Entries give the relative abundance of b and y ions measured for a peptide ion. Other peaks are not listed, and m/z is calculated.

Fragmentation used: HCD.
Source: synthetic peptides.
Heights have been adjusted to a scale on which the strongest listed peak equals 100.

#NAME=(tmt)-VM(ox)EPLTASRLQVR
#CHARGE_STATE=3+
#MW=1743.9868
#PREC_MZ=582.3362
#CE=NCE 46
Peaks
175.119/100 "y1"
274.187/9 "y2"
329.239/48 "b1"
336.219/11 "y5(2+)"
379.735/3 "y6(2+)"
402.246/10 "y3"
415.254/21 "y7(2+)"
465.778/4 "y8(2+)"
476.274/14 "b2"
515.330/21 "y4"
522.320/2 "y9(2+)"
570.846/49 "y10(2+)"
605.317/22 "b3"
635.367/4 "y11(2+)"
758.463/1 "y6"
829.500/1 "y7"
930.548/2 "y8"
1140.685/3 "y10"

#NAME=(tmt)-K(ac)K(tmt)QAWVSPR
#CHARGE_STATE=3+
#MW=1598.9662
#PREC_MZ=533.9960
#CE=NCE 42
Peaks
175.119/48 "y1"
272.172/29 "y2"
359.204/25 "y3"
379.270/23 "b2(2+)"
400.276/29 "b1"
443.300/45 "b3(2+)"
458.272/21 "y4"
478.818/100 "b4(2+)"
571.858/69 "b5(2+)"
600.856/20 "y8(2+)"
621.392/29 "b6(2+)"
644.352/23 "y5"
664.908/18 "b7(2+)"
715.389/17 "y6"
757.534/2 "b2"
843.447/11 "y7"
956.629/3 "b4"
1200.705/2 "y8"

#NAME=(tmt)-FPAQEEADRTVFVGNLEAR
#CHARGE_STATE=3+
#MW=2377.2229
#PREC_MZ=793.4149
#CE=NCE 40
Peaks
175.119/68 "y1"
246.156/100 "y2"
375.199/5 "y3"
377.239/85 "b1"
453.246/1 "y8(2+)"
474.291/5 "b2"
488.283/7 "y4"
545.328/26 "b3"
602.326/5 "y5"
631.354/46 "y11(2+)"
637.322/8 "b9(2+)"
659.347/35 "y6"
673.387/23 "b4"
687.846/6 "b10(2+)"
688.868/3 "y12(2+)"
724.386/18 "y13(2+)"
737.380/12 "b11(2+)"
758.416/24 "y7"
788.908/14 "y14(2+)"
802.430/20 "b5"
810.915/19 "b12(2+)"
853.429/3 "y15(2+)"
860.449/5 "b13(2+)"
888.960/14 "b14(2+)"
905.484/43 "y8"
917.458/5 "y16(2+)"
931.472/16 "b6"
945.981/28 "b15(2+)"
952.977/6 "y17(2+)"
1001.503/58 "y18(2+)"
1002.509/23 "b7"
1004.552/23 "y9"
1067.044/7 "b17(2+)"
1102.563/10 "b18(2+)"
1105.600/33 "y10"
1117.536/14 "b8"
1261.701/2 "y11"

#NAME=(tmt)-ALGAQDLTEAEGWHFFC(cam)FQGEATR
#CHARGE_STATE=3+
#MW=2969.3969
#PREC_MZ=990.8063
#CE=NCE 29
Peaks
175.119/17 "y1"
301.207/19 "b1"
347.204/16 "y3"
414.291/15 "b2"
471.313/7 "b3"
533.268/20 "y5"
542.350/17 "b4"
661.326/15 "y6"
670.409/14 "b5"
700.314/54 "y11(2+)"
785.435/54 "b6"
808.395/18 "y7"
821.865/20 "y13(2+)"
854.928/39 "b14(2+)"
898.520/28 "b7"
921.904/15 "y15(2+)"
928.462/20 "b15(2+)"
968.425/39 "y8"
999.567/20 "b8"
1001.997/19 "b16(2+)"
1093.492/12 "y18(2+)"
1115.494/90 "y9"
1128.610/23 "b9"
1199.647/15 "b10"
1262.562/100 "y10"
1312.608/7 "b21(2+)"
1328.690/29 "b11"
1385.711/43 "b12"
1399.621/55 "y11"
1571.790/25 "b13"
1585.700/6 "y12"
1642.722/14 "y13"
1771.765/7 "y14"
1842.802/8 "y15"

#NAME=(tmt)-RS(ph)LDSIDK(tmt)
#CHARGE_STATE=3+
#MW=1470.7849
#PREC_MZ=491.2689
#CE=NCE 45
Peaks
193.639/37 "b1(2+)"
277.138/28 "b2(2+)"
376.276/100 "y1"
386.271/8 "b1"
391.194/20 "b4(2+)"
434.710/2 "b5(2+)"
491.303/92 "y2"
604.387/11 "y3"
691.419/21 "y4"
806.446/2 "y5"